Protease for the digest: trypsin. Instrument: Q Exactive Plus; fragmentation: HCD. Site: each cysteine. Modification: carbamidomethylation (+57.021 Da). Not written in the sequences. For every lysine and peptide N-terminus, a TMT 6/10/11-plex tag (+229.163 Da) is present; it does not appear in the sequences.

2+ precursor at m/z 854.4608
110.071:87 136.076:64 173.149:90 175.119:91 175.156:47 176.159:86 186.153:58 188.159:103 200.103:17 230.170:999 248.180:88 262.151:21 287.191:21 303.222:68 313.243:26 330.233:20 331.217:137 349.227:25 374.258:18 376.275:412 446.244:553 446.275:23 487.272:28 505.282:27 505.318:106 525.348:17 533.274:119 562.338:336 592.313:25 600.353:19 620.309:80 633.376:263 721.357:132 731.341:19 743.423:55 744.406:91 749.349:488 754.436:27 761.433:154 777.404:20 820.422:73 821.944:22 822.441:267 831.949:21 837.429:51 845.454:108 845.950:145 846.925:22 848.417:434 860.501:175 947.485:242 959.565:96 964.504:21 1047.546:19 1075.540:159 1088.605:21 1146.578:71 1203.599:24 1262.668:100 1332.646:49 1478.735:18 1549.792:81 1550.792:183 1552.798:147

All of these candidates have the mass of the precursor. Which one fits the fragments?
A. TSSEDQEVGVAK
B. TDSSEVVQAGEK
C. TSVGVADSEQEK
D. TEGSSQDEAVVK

B, i.e. TDSSEVVQAGEK.

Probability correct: 99%
Ions assigned:
internal QA 200.103
cleaved tag 230.170
a1 303.222
b1 331.217
y1 376.275
b2 446.244
a3 505.282
y2 505.318
b3 533.274
y3 562.338
a4 592.313
b4 620.309
y4 633.376
a5 721.357
b5-H2O 731.341
y5-H2O 743.423
y5-NH3 744.406
b5 749.349
y5 761.433
a6 820.422
precursor-H2O^2+ 845.454
precursor-NH3^2+ 845.950
b6 848.417
y6 860.501
b7 947.485
y7 959.565
a8 1047.546
b8 1075.540
y8 1088.605
b9 1146.578
b10 1203.599
y10 1262.668
b11 1332.646